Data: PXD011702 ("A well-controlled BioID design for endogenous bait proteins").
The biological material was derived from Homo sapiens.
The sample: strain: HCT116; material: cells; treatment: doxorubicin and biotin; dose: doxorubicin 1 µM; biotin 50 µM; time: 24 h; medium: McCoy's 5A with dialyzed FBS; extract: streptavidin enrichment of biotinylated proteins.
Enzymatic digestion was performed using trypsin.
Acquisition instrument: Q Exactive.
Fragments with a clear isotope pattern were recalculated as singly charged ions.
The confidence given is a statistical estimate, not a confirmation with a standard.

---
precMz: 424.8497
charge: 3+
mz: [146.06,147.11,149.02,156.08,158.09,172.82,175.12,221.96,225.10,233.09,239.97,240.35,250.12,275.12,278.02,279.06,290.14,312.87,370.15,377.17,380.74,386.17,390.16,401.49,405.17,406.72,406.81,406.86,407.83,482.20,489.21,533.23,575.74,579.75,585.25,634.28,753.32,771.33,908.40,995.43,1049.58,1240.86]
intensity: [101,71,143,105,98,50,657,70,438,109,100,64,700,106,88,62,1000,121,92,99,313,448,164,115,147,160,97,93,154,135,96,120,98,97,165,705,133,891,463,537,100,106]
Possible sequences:
  NYSHHTQDDR, secure, 99%
Bond coverage: 9 of 9
Protein's organism: Homo sapiens
Precursor neutral mass: 1271.527 Da
Specificity: one end was not made by the enzyme
Interpreted peaks: {"175.12": "y1 +R", "290.14": "y2 +D", "405.17": "y3 +D", "533.23": "y4 +Q", "634.28": "y5 +T", "771.33": "y6 +H", "386.17": "y6^2+", "908.40": "y7 +H", "995.43": "y8 +S", "579.75": "y9^2+ +Y", "158.09": "y1-NH3", "753.32": "y6-H2O", "377.17": "y6-H2O^2+", "489.21": "y8-H2O^2+", "250.12": "a2", "225.10": "int. SH", "275.12": "int. HH", "482.20": "int. HTQD"}